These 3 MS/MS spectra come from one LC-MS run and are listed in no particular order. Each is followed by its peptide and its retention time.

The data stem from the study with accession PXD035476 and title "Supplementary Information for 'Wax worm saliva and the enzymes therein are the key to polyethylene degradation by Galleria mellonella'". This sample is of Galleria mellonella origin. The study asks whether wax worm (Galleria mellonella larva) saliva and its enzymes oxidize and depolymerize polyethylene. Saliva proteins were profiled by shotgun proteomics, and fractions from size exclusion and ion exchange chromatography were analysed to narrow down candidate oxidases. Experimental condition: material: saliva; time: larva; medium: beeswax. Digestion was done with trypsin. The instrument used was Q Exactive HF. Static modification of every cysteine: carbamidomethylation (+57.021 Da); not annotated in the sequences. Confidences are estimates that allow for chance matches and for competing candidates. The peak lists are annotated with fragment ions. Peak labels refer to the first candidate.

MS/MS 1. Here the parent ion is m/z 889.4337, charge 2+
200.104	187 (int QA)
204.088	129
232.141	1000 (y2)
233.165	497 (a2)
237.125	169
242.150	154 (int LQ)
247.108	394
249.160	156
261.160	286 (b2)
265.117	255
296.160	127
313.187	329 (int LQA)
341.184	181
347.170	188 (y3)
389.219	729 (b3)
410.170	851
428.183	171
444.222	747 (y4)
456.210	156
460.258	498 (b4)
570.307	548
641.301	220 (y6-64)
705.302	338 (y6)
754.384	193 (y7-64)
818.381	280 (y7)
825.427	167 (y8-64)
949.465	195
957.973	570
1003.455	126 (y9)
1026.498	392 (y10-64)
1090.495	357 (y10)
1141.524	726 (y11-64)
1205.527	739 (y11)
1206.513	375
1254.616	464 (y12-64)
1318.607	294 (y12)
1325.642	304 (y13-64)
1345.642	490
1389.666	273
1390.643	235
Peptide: FLQAIDSNAINM[Oxidation]PN[Deamidated]GR
Conf.: confident
Other possibilities: none in contention
RT: 36.7 min

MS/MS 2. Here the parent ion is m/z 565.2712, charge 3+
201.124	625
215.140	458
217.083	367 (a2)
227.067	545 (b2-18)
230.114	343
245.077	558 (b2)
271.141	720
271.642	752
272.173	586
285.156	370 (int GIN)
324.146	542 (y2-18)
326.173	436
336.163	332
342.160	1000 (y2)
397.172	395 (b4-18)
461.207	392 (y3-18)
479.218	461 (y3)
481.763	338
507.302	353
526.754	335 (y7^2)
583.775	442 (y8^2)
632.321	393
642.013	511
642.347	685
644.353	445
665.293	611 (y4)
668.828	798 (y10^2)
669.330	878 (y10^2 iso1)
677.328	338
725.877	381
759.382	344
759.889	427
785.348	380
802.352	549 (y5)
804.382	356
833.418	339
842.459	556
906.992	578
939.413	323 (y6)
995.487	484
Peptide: EDIGINLHHWHWH
Conf.: confident
Other possibilities: none in contention
RT: 34.9 min

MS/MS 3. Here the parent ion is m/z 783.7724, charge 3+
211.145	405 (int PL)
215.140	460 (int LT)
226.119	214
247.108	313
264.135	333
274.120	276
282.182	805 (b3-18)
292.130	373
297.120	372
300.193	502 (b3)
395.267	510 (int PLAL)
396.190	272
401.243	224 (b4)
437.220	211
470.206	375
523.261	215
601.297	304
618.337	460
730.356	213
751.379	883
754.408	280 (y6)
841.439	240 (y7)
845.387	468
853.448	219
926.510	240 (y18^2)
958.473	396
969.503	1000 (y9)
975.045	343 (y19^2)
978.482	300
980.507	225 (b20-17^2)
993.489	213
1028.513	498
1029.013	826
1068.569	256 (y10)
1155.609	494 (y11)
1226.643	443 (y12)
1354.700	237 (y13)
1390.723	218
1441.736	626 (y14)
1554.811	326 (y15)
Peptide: SVLTPLALLSQASVGASHDELLK
Conf.: confident
Other possibilities: none in contention
RT: 68.1 min